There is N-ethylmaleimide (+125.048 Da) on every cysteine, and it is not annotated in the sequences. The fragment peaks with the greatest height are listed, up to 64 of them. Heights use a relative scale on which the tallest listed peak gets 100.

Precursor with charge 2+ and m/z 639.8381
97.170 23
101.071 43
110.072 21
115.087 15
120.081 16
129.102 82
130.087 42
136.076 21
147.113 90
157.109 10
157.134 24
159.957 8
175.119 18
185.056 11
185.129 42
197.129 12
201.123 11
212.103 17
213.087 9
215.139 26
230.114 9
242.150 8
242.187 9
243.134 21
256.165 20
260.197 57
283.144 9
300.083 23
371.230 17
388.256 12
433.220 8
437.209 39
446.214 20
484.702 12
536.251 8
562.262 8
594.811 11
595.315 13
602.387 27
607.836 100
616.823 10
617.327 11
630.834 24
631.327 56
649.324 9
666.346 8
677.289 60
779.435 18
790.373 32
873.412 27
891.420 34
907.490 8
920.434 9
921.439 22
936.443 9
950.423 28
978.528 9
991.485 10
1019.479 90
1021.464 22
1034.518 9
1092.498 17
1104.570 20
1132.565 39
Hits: {"RFEEDLTQLK": "near certain"}
Mods: none | Elemental formula: C56H91N15O19 | Calculated mass: 1277.6616 Da | Mass error: +0.1 ppm | Matched intensity: 60% | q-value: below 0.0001 | Species: Drosophila melanogaster | Order not shown by the fragments: R1-E3
Peaks accounted for:
b8 1019.479
y1 147.113
y1-18 129.102
b5 677.289
y2 260.197
precursor-17^2 631.327
imm Q 101.071
y1-17 130.087
b7-18^2 437.209
b9 1132.565
b7 891.420
b6 790.373
b7-18 873.412
y5 602.387
internal-LT 215.139
precursor-18^2 630.834
b7^2 446.214
a9 1104.570
internal-TQ-18 212.103
y3-17 371.230
imm F 120.081
y3 388.256
internal-LT-18 197.129
a8 991.485
internal-TQ 230.114
y2-18 242.187
internal-QL 242.150
b4 562.262
b3 433.220

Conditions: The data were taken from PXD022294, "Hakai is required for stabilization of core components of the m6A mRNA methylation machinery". The sample derives from Drosophila melanogaster. The peptides result from digestion with trypsin. Acquisition: HCD on Q Exactive Plus.